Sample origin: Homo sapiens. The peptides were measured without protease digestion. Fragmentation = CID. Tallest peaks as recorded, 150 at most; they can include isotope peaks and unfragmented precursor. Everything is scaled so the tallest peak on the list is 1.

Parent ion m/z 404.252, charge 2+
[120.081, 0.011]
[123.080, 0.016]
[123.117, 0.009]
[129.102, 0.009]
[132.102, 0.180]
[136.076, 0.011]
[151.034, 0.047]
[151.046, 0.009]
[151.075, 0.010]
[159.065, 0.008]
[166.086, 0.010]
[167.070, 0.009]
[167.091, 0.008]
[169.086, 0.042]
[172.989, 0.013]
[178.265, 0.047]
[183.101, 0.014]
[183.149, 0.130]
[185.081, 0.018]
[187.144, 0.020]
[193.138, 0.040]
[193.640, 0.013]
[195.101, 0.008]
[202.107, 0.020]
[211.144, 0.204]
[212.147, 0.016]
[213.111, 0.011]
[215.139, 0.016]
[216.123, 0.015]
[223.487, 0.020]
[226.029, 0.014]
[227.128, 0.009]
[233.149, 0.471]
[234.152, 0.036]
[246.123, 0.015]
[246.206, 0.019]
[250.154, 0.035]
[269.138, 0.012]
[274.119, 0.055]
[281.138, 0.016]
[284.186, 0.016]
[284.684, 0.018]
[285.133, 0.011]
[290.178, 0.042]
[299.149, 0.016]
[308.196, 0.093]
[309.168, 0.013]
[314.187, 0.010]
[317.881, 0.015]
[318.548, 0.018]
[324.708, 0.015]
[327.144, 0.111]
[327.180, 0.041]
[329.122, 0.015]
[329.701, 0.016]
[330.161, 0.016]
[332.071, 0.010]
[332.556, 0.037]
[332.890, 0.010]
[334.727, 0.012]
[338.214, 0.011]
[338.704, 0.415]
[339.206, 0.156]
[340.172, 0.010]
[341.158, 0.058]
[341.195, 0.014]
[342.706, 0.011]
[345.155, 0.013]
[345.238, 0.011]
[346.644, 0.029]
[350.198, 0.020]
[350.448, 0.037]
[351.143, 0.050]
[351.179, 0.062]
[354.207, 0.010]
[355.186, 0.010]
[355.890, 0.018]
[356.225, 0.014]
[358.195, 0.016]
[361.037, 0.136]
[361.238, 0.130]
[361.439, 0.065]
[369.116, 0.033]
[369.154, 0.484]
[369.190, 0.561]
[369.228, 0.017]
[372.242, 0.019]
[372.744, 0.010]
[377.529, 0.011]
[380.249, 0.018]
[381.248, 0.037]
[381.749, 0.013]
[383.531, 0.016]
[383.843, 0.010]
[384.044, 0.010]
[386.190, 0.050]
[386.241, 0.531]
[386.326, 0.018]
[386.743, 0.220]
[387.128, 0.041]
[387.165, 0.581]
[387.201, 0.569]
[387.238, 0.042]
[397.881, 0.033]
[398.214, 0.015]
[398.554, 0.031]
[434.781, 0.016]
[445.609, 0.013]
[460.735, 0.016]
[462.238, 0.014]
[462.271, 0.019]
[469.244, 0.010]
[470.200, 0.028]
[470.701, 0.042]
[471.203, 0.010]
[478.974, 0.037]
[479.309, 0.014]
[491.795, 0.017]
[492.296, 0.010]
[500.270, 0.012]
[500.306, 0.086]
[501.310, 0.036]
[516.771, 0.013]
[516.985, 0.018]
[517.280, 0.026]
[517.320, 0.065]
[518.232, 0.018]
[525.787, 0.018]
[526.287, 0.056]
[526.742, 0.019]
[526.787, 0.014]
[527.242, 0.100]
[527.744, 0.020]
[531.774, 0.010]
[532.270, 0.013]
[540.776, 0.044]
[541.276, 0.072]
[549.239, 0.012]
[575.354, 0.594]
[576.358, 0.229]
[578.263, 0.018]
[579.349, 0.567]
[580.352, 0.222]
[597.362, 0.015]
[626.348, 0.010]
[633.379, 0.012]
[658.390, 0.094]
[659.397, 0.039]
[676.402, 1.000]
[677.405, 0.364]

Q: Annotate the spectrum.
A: {"132.10": "y1", "233.15": "y2", "500.31": "y5", "597.36": "y6", "211.14": "b2", "308.20": "b3", "462.27": "b5", "575.35": "b6", "676.40": "b7", "215.14": "y2-H2O", "579.35": "y6-H2O", "387.24": "b4-H2O", "658.39": "b7-H2O", "183.15": "a2", "212.15": "b2 iso1", "234.15": "y2 iso1", "501.31": "y5 iso1", "576.36": "b6 iso1", "580.35": "y6-H2O iso1", "659.40": "b7-H2O iso1", "677.41": "b7 iso1"}

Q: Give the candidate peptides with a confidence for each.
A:
1. LPPPGLTI | 0.85
2. PLGPPLTL | 0.05

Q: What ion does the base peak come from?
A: m/z 676.402 corresponds to b7, i.e. the first 7 residues (LPPPGLT), charge 1+.

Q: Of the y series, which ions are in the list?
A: y1, y2, y5 and y6.